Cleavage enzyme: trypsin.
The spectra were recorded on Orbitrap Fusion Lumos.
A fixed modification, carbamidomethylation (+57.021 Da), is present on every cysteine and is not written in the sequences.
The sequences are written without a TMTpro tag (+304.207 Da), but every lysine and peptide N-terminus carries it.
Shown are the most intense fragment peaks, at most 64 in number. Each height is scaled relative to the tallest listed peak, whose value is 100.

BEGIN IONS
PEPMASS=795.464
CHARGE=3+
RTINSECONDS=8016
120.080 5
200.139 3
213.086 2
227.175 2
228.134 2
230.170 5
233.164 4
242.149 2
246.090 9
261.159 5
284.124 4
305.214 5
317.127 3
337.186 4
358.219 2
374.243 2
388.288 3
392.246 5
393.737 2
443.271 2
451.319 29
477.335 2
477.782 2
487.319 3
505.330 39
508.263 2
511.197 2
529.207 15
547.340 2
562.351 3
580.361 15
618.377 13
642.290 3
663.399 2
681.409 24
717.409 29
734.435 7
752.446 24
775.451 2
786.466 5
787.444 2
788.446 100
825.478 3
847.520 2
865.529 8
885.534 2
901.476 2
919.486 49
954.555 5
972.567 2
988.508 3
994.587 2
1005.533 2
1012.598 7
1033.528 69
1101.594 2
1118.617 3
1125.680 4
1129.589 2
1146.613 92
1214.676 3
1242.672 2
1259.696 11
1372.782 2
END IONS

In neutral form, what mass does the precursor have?
2383.370 Da, from (m/z − 1.00728) × 3.

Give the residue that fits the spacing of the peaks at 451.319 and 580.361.
The gap amounts to 129.042; the matching residue is glutamate (E) at residue mass 129.043.

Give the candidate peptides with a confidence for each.
SIPDAMNLILFLATEK, 0.99

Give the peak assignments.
{"immonium F": 120.08, "internal-NL-CO": 200.14, "internal-PD": 213.09, "internal-LI": 227.18, "internal-NL": 228.13, "internal-LF-CO": 233.16, "internal-MN": 246.09, "internal-LF": 261.16, "internal-PDA": 284.12, "whole tag": 305.21, "internal-AMN": 317.13, "internal-ILF": 374.24, "b1": 392.25, "y1": 451.32, "a2": 477.34, "b2-H2O": 487.32, "b2": 505.33, "internal-PDAMN": 529.21, "y2-H2O": 562.35, "y2": 580.36, "internal-PDAMNL": 642.29, "y3-H2O": 663.40, "y3": 681.41, "b4": 717.41, "y4-H2O": 734.44, "y4": 752.45, "b5": 788.45, "y12-H2O++": 825.48, "y5-H2O": 847.52, "y5": 865.53, "b6-H2O": 901.48, "b6": 919.49, "y6-H2O": 994.59, "a7": 1005.53, "y6": 1012.60, "b7": 1033.53, "a8": 1118.62, "y7": 1125.68, "b8-NH3": 1129.59, "b8": 1146.61, "b9-NH3": 1242.67, "b9": 1259.70, "b10": 1372.78}

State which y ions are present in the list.
y1, y2, y3, y4, y5, y6 and y7.